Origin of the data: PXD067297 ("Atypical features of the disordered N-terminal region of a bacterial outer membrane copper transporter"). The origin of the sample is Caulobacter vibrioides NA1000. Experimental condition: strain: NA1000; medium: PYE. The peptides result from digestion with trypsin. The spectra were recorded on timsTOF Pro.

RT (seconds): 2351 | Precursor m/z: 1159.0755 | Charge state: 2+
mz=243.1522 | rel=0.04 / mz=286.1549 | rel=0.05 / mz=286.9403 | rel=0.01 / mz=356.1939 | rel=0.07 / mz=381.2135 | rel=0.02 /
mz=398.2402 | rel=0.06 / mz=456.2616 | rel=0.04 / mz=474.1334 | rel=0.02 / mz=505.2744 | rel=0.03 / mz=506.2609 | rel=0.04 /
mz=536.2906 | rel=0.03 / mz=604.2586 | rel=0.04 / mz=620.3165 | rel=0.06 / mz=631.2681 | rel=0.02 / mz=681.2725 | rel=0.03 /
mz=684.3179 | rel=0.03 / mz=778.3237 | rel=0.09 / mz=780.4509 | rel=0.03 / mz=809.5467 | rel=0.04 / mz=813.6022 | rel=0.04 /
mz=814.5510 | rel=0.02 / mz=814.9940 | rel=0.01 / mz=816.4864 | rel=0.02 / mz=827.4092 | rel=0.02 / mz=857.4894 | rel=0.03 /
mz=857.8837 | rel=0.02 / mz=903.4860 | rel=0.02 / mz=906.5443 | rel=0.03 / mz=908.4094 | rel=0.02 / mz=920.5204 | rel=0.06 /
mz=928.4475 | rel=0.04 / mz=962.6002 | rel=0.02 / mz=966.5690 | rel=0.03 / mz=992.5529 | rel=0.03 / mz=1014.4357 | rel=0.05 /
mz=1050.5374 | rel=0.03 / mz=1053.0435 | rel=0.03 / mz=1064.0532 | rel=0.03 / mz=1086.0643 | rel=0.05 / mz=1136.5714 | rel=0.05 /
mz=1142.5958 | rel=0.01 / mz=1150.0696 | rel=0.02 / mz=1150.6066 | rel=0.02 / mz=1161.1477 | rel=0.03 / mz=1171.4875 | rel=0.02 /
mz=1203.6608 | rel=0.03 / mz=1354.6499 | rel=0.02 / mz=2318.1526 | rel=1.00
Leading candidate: VNAIGPGPTLPSVHQAPGEFEAE
Assignment confidence: 0.60
Marked peaks: 778.3237 is y7; 920.5204 is b10; 398.2402 is b4; 681.2725 is y6; 381.2135 is b4-NH3; 903.4860 is b10-NH3; 1150.0696 is precursor-H2O 2+